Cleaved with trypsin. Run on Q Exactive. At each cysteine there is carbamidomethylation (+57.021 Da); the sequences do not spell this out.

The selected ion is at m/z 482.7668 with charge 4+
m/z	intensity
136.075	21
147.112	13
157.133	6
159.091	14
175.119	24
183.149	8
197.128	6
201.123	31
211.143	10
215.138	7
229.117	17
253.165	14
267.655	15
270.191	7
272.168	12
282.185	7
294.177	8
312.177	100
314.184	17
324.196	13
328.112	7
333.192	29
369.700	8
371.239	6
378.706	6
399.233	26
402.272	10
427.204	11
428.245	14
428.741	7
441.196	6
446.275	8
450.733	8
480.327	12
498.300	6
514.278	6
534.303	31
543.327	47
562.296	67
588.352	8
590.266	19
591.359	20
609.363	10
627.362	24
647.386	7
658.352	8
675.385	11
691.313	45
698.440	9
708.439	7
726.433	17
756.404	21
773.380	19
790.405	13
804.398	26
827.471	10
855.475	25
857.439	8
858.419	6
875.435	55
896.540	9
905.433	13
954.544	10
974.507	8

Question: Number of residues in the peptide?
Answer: A total of 16 residues.

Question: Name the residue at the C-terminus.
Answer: R (arginine).

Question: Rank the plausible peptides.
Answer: VEIRPIM(ox)VVALTYDHR
Match probability: 99%
Competing matches: n/a

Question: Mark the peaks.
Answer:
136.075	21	Imm-Y
147.112	13	?
157.133	6	?
159.091	14	?
175.119	24	y1
183.149	8	int. PI-CO
197.128	6	int. LT-H2O
201.123	31	a2
211.143	10	int. PI
215.138	7	int. LT
229.117	17	b2
253.165	14	?
267.655	15	?
270.191	7	int. IR
272.168	12	?
282.185	7	?
294.177	8	?
312.177	100	y2
314.184	17	?
324.196	13	?
328.112	7	?
333.192	29	?
369.700	8	?
371.239	6	?
378.706	6	?
399.233	26	int. EIR
402.272	10	?
427.204	11	y3
428.245	14	b7++
428.741	7	?
441.196	6	?
446.275	8	?
450.733	8	?
480.327	12	int. IRPI
498.300	6	b4
514.278	6	int. RPIM(ox)
534.303	31	?
543.327	47	?
562.296	67	?
588.352	8	?
590.266	19	y4
591.359	20	?
609.363	10	?
627.362	24	?
647.386	7	?
658.352	8	?
675.385	11	?
691.313	45	y5
698.440	9	?
708.439	7	b6
726.433	17	?
756.404	21	?
773.380	19	?
790.405	13	?
804.398	26	y6
827.471	10	?
855.475	25	b7
857.439	8	?
858.419	6	?
875.435	55	y7
896.540	9	?
905.433	13	?
954.544	10	b8
974.507	8	y8

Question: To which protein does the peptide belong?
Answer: Dihydrolipoyllysine-residue succinyltransferase component of 2-oxoglutarate dehydrogenase complex, mitochondrial (MEDL_41700, A0A8S3TBG8), residues 425 to 440.

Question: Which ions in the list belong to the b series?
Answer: b2, b4, b6, b7 and b8.

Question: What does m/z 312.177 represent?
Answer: m/z 312.177: y2, the last 2 residues (HR), charge 1+.